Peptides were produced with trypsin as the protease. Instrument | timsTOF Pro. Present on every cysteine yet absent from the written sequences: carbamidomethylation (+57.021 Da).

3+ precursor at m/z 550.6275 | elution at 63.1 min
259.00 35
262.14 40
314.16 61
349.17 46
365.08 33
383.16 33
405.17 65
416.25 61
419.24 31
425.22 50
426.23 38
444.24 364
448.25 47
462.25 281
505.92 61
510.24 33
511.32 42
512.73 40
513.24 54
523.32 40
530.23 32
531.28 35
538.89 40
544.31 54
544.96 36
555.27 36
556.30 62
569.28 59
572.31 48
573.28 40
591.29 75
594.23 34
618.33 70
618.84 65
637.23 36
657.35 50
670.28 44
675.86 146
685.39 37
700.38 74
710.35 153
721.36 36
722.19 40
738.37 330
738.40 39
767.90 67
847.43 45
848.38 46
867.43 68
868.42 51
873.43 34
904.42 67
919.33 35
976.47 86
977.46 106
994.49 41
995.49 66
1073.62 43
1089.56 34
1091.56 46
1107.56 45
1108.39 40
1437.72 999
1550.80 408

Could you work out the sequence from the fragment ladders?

Converting the precursor at m/z 550.6275 (3+) to neutral mass gives 1648.861 Da.

y ladder, starting at 19.018 for water plus a proton, read from the C-terminus:
y2 262.14: +243.12 = a mass that would fit D + K, or R + S
y3 349.17: +87.03 = S
y4 462.25: +113.08 = L/I
y5 591.29: +129.04 = E
y6 738.37: +147.08 = F
y8 994.49: +256.12 = perhaps Q + Q
y9 1107.56: +113.07 = L/I
y ion 1437.72: +330.16 = an unassigned stretch
y ion 1550.80: +113.08 = L/I
From: last y ion; to: whole peptide (MH+); difference: 99.07 = V

These singly charged ions give only part of the sequence: VL<gap 330.16>L<gap 256.12>FELS<gap 243.12>. Each L may be isoleucine.

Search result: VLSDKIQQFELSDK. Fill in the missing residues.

- SDK: calculated 330.154, observed 330.16
- QQ: calculated 256.117, observed 256.12
- DK: calculated 243.122, observed 243.12
The whole peptide comes to 1648.867 Da, against 1648.861 measured.

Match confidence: near certain, 99%
Fragment assignments:
- y2, 262.14
- y3, 349.17
- int(QFE), 405.17
- y4-H2O, 444.24
- b8-NH3(2+), 448.25
- y4, 462.25
- p-NH3(3+), 544.96
- y5-H2O, 573.28
- y5, 591.29
- y10(2+), 618.33
- y11(2+), 675.86
- y12-H2O(2+), 710.35
- y6, 738.37
- y8-H2O, 976.47
- y8-NH3, 977.46
- y8, 994.49
- y9-H2O, 1089.56
- y9, 1107.56
- y12, 1437.72
- y13, 1550.80